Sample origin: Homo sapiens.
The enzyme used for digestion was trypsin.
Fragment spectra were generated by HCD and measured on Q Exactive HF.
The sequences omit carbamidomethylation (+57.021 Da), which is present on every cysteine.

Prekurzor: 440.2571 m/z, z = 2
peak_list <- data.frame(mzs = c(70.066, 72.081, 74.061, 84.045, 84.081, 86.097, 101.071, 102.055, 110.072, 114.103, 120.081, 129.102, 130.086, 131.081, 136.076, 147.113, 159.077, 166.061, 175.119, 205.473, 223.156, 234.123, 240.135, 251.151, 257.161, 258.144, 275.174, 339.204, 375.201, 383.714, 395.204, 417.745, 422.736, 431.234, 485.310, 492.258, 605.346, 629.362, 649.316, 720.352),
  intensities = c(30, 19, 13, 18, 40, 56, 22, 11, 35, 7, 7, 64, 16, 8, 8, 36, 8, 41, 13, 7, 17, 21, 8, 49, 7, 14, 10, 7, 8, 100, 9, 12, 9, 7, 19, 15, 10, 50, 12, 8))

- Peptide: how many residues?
  It contains 8 residues.

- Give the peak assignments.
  [(70.07, "imm(P)"), (84.05, "imm(Q-NH3)"), (84.08, "imm(K-NH3)"), (86.10, "imm(L/I)"), (101.07, "imm(Q)"), (110.07, "imm(H)"), (129.10, "y1-H2O"), (130.09, "y1-NH3"), (147.11, "y1"), (223.16, "a2"), (251.15, "b2"), (257.16, "y2-H2O"), (258.14, "y2-NH3"), (275.17, "y2"), (339.20, "internal-PLQ"), (375.20, "y7-NH3(2+)"), (383.71, "y7(2+)"), (395.20, "b4"), (485.31, "y4"), (492.26, "b5"), (605.35, "b6"), (629.36, "y6")]

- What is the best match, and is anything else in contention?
  IHGSPLQK
Confidence in the match: almost certain, 99%
Alternatives: none found

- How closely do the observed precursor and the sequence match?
  A theoretical m/z of 440.2560 puts the error at +2.6 ppm.

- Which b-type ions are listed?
  b2, b4, b5 and b6.

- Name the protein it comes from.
  U3 small nucleolar ribonucleoprotein protein MPP10 (MPHOSPH10, O00566), residues 58 to 65.

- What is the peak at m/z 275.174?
  m/z 275.174, ion y2, the last 2 residues (QK), charge 1+.